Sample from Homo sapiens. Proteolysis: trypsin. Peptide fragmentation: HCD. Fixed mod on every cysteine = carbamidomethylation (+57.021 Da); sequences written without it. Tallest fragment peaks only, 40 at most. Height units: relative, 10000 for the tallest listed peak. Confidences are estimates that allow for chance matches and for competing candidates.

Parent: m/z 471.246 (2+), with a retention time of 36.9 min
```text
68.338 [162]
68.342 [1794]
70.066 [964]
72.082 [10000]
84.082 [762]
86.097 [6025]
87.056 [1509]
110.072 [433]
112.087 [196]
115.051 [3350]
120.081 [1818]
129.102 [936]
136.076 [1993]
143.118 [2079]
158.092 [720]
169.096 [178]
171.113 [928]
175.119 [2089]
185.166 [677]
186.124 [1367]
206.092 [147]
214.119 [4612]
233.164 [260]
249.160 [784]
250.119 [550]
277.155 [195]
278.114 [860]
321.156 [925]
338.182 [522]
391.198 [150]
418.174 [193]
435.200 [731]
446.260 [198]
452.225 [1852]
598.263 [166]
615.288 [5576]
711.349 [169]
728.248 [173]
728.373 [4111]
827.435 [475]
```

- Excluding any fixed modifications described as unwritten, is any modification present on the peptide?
  Yes, this peptide has carbamylation on the N-terminus.

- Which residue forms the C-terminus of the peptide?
  Arginine, symbol R.

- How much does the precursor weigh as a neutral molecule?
  Neutral mass = 2 × (m/z − 1.00728) = 940.477 Da.

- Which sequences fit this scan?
  [Carbamyl]-AVLYNYR - 99%

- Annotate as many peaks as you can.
  72.082 → imm(V)
86.097 → imm(L/I)
87.056 → a1
112.087 → imm(R-NH3)
115.051 → b1
136.076 → imm(Y)
158.092 → y1-NH3
175.119 → y1
186.124 → a2
214.119 → b2
249.160 → internal-LY-CO
250.119 → internal-YN-CO
277.155 → internal-LY
278.114 → internal-YN
321.156 → y2-NH3
338.182 → y2
391.198 → internal-LYN
435.200 → y3-NH3
452.225 → y3
598.263 → y4-NH3
615.288 → y4
711.349 → y5-NH3
728.373 → y5
827.435 → y6